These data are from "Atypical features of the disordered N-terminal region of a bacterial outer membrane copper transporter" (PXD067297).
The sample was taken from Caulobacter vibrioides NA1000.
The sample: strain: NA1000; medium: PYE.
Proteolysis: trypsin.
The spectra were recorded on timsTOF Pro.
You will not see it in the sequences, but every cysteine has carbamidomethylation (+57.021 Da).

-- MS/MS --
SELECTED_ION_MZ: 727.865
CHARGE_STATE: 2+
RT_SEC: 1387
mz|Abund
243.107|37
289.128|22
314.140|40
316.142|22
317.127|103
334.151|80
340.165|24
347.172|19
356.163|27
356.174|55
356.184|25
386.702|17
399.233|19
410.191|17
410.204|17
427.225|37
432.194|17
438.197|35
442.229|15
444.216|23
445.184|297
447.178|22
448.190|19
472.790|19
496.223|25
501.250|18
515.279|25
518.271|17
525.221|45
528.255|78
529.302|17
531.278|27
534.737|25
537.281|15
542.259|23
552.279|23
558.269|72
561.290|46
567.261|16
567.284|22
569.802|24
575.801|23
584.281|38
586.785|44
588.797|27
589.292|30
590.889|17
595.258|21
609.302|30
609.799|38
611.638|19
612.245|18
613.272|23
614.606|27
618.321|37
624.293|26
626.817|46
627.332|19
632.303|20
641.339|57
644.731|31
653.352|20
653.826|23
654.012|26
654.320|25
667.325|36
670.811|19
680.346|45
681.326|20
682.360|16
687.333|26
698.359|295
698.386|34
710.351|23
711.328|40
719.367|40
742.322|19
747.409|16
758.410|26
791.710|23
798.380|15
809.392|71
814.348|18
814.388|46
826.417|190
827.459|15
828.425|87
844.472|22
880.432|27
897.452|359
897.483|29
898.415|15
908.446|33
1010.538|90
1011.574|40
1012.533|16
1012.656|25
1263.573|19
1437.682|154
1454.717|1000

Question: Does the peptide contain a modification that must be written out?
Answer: No, none to report.

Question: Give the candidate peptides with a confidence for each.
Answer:
- MANQLAQGLSHER (0.99)

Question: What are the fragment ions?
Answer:
ion	m/z
b3	317.127
b4	445.184
y4	528.255
b5	558.269
y10-NH3++	561.290
b11-H2O++	567.284
y10++	569.802
y11++	626.817
y5	641.339
y12-NH3++	653.826
y6-H2O	680.346
y6-NH3	681.326
y6	698.359
y7-NH3	809.392
b8	814.388
y7	826.417
y8-NH3	880.432
y8	897.452
y9	1010.538
b12-NH3	1263.573
precursor	1454.717

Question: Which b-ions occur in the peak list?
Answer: b3, b4, b5 and b8.

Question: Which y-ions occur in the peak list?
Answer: y4, y5, y6, y7, y8, y9, y10 and y11.

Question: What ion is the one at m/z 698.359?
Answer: The signal at m/z 698.359 corresponds to y6, namely the last 6 residues (GLSHER), charge 1+.